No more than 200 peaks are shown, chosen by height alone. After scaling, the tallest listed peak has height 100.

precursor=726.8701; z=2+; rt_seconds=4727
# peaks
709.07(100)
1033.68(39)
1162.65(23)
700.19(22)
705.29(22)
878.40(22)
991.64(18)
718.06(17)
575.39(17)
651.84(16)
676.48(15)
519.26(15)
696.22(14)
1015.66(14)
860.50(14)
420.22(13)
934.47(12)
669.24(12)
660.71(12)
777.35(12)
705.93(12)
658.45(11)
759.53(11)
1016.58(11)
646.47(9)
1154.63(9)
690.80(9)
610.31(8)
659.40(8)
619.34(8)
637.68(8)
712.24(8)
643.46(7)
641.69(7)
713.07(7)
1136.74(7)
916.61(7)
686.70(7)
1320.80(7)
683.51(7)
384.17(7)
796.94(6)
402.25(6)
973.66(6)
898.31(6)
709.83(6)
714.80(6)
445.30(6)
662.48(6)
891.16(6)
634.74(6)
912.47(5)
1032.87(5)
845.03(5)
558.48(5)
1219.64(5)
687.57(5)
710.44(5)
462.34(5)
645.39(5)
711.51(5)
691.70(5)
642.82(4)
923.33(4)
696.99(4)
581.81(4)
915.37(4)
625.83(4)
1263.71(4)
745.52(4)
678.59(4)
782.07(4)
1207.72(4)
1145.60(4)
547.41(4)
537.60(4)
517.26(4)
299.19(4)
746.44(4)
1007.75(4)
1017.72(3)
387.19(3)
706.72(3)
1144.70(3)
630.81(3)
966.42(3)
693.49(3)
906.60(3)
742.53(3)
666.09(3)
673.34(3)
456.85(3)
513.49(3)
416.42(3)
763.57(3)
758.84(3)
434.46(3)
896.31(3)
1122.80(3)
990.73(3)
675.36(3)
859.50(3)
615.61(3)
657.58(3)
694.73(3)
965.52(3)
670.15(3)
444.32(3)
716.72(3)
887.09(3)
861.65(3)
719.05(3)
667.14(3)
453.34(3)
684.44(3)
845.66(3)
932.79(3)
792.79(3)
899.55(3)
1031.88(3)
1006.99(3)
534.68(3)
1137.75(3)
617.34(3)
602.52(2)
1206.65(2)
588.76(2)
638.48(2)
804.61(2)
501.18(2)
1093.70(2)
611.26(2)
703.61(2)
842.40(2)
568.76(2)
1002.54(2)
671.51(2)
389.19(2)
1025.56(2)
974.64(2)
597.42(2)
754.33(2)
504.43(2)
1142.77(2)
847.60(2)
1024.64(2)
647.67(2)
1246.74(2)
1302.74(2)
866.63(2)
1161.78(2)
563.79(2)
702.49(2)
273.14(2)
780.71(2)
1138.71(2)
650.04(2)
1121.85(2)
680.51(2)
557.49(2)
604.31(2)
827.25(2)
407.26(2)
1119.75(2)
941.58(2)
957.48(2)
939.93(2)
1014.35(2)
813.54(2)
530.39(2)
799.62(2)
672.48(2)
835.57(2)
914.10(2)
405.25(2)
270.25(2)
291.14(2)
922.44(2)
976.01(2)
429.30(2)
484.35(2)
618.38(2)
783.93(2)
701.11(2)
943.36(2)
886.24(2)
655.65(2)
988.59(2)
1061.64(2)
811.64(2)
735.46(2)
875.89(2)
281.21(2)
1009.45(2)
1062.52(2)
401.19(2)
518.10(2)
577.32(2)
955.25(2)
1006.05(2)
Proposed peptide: QVAYLTSK[+43.0058]VEGTN (0.90)
PTMs: carbamylation on K8
Chemical formula: C62H101N17O23
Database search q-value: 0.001
Protein: SPbeta prophage-derived stress response protein SCP1 (yorD, P68575)
Protein positions: 92-104
Organism: Bacillus subtilis
Precursor neutral mass: 1451.726 Da
Annotated peaks:
| m/z | ion |
|---|---|
| 299.19 | b3 |
| 420.22 | y4 |
| 444.32 | b4-H2O |
| 445.30 | b4-NH3 |
| 462.34 | b4 |
| 519.26 | y5 |
| 547.41 | a5 |
| 575.39 | b5 |
| 658.45 | b6-H2O |
| 676.48 | b6 |
| 718.06 | parent-H2O^2+ |
| 759.53 | y7-H2O |
| 777.35 | y7 |
| 860.50 | y8-H2O |
| 861.65 | y8-H2O M+1 |
| 878.40 | y8 |
| 934.47 | b8 |
| 991.64 | y9 |
| 1015.66 | b9-H2O |
| 1033.68 | b9 |
| 1154.63 | y10 |
| 1162.65 | b10 |
| 1219.64 | b11 |
| 1302.74 | b12-H2O |
| 1320.80 | b12 |

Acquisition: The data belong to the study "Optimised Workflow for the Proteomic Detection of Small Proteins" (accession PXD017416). The origin of the sample is Bacillus subtilis subsp. subtilis str. 168. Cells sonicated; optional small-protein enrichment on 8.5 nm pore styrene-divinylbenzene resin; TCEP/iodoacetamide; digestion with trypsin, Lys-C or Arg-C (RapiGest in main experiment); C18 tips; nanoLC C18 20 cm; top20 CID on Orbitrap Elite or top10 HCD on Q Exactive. Experimental condition: strain: 168 trp+; material: cells; extract: Lys-C digest; method: LTQ Orbitrap Elite, CID. Protease: trypsin. Fragmentation by CID. Expect fragment mass errors of up to 0.5 m/z.